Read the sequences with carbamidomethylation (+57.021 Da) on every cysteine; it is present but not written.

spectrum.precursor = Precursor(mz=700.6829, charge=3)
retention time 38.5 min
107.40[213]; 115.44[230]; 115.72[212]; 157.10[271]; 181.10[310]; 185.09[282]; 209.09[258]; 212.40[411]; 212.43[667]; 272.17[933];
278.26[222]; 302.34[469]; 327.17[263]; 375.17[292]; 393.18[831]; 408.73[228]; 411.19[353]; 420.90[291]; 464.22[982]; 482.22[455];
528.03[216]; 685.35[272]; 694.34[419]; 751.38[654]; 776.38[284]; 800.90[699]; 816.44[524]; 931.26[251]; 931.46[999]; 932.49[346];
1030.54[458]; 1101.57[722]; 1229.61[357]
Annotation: y2 (272.17), y7 (816.44), y8 (931.46), y9 (1030.54), y10 (1101.57), y11 (1229.61), y13++ (694.34), y14++ (751.38), y15++ (800.90), y6-NH3 (685.35), b2-H2O (209.09), b4-H2O (411.19), b5-H2O (482.22)
Plausible peptides:
* EPTTAVNGTQAVDNNTSKPR [fairly confident]
Modified residues: none
Error: +1.2 ppm
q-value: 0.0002
Precursor neutral mass: 2099.027 Da

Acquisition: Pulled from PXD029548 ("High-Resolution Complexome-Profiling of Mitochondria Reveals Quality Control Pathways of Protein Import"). Species: Saccharomyces cerevisiae. Recorded for this sample: material: isolated mitochondria; extract: digitonin-solubilised protein complexes, blue native gel slice; fraction: gel slice 113. Digestion: trypsin. Run on Orbitrap Exploris 480.